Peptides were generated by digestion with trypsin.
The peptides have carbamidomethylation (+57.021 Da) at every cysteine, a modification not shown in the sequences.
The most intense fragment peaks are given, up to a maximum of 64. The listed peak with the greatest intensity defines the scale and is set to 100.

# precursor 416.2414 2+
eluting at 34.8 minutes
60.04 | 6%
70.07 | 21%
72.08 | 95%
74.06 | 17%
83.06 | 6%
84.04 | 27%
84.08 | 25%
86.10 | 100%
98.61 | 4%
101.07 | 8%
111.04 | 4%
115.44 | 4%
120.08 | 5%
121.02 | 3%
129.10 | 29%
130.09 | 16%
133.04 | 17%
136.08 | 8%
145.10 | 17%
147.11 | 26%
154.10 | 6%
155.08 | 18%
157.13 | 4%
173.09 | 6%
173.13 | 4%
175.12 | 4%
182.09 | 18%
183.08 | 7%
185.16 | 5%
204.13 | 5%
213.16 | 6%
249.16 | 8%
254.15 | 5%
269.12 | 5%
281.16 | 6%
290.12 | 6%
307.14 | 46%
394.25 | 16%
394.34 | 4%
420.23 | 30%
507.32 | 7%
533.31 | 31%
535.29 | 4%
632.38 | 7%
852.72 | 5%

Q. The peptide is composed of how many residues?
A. Residues: 7.

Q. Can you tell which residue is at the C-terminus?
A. Lysine [K].

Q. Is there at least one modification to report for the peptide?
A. None to report.

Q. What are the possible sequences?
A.
  QAVLLCK | 0.98

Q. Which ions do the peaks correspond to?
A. 86.10 (imm L/I), 72.08 (imm V), 307.14 (y2), 533.31 (y4), 420.23 (y3), 129.10 (y1-H2O), 84.04 (imm Q-NH3), 147.11 (y1), 84.08 (imm K-NH3), 182.09 (b2-H2O), 133.04 (imm C(cam)), 130.09 (y1-NH3), 394.25 (b4-H2O), 101.07 (a1), 632.38 (y5), 507.32 (b5-H2O), 183.08 (b2-NH3), 281.16 (b3-H2O), 290.12 (y2-NH3), 213.16 (internal VL), 185.16 (internal VL-CO)

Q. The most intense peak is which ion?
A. Ion imm L/I is the peak at m/z 86.10: the immonium ion of leucine or isoleucine.

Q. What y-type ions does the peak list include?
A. y1, y2, y3, y4 and y5.

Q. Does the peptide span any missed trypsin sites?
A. Count: 0.